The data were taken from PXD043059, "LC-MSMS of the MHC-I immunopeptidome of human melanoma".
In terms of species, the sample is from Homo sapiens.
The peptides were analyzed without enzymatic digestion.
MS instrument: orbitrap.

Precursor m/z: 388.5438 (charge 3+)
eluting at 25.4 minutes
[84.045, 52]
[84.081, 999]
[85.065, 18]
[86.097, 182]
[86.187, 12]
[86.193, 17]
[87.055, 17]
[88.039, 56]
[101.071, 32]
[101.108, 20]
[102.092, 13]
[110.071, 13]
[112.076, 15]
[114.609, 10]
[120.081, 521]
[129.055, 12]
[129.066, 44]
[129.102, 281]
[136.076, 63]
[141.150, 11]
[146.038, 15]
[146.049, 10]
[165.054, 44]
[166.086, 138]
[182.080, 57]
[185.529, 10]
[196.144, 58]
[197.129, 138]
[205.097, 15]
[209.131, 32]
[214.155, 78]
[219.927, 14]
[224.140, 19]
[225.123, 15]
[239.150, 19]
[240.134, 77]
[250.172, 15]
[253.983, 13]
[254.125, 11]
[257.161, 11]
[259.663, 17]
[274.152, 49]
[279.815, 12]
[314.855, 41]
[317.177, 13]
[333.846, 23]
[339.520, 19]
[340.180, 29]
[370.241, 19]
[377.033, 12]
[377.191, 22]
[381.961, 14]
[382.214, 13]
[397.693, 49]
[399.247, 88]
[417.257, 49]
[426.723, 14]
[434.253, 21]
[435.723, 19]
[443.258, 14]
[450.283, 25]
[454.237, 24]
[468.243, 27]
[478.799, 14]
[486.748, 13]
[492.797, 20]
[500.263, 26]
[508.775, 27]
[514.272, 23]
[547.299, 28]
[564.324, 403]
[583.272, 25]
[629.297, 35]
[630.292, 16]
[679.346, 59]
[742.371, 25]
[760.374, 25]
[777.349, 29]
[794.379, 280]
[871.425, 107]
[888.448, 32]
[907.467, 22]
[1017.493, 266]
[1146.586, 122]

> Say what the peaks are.
y1 +F at 166.09, y3 +RK at 450.28, y4 +N at 564.32, y5 +D at 679.35, y5++ at 340.18, y6 +D at 794.38, y6++ at 397.69, y7 +I at 907.47, y7++ at 454.24, b2 +KQ at 257.16, b3 +I at 370.24, b7++ at 435.72, y4-NH3 at 547.30, y4-NH3++ at 274.15, y6-NH3 at 777.35, b2-H2O at 239.15, b2-NH3 at 240.13, b2-H2O++ at 120.08, b4-NH3 at 468.24, b5-NH3 at 583.27, b7-H2O++ at 426.72, a1 at 101.11, internal-NRK at 399.25, internal-DNRK at 514.27, imm Q-NH3 at 84.05, imm K-NH3 at 84.08, imm L/I at 86.10, imm N at 87.06, imm D at 88.04, imm Q at 101.07

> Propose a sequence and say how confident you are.
KQIDDNRKF
Assignment confidence: near certain, 99%

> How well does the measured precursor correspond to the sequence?
We calculate m/z 388.5438, so the error is +0.1 ppm.

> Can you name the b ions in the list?
b2, b3 and b7.

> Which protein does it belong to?
Integrin alpha-6 (ITGA6, P23229), residues 946 to 954.

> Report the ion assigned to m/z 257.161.
The peak at m/z 257.161 belongs to b2, i.e. the first 2 residues (KQ), charge 1+.